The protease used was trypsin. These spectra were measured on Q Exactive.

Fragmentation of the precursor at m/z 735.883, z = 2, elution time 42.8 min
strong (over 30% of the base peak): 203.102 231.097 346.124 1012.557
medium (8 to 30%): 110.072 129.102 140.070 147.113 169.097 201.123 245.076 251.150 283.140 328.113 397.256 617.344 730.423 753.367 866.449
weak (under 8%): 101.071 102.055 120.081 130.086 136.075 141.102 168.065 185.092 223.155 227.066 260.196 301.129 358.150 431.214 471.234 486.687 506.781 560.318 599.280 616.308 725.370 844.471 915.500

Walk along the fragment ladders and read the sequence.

A neutral mass of 1469.751 Da follows from the precursor at m/z 735.883 with charge 2+.

y fragments, read from the C-terminus, starting with one water and one proton (19.018):
y1 147.113: +128.095 = K
y2 260.196: +113.083 = L/I
y3 397.256: +137.060 = H
y4 560.318: +163.062 = Y
y5 617.344: +57.026 = G
y6 730.423: +113.079 = L/I
y7 844.471: +114.048 = N
y8 915.500: +71.029 = A
y9 1012.557: +97.057 = P
From: last y ion; to: whole peptide (MH+); difference: 458.20 = a gap that this step does not resolve

b-ion series, N-terminus onward, starting at 1.007 (a proton):
b2 231.097: +230.090 = a gap that fits E + T, or M + V (order open)
b3 346.124: +115.027 = D

Given the precursor mass, the b ion at 346.124 and the y ion at 1012.557 break bonds that are 113.09 apart: L/I

What the steps support is [230.090]DLPANLGYHLK; they leave the rest open. Each L may be isoleucine.

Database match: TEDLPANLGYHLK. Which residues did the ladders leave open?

The gap of 230.090 is TE, calculated 230.090.
Calculated mass 1469.751 Da; observed 1469.751 Da.

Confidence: very high
Peaks accounted for: b(3) = 346.124 | b(2) = 231.097 | a(2) = 203.102 | y(9) = 1012.557 | imm. H = 110.072 | y(3) = 397.256 | b(3)-H2O = 328.113 | internal ED = 245.076 | internal PAN = 283.140 | internal HL = 251.150 | y(1) = 147.113 | y(1)-H2O = 129.102 | y(5) = 617.344 | internal PA = 169.097 | y(6) = 730.423 | y(7) = 844.471 | internal PA-CO = 141.102 | internal LGYH = 471.234 | y(8) = 915.500 | imm. E = 102.055 | internal HL-CO = 223.155 | y(1)-NH3 = 130.086 | y(9) 2+ = 506.781 | internal YH = 301.129 | internal ED-H2O = 227.066 | y(2) = 260.196 | internal GYH = 358.150 | y(4) = 560.318 | internal PANLGY = 616.308 | imm. Y = 136.075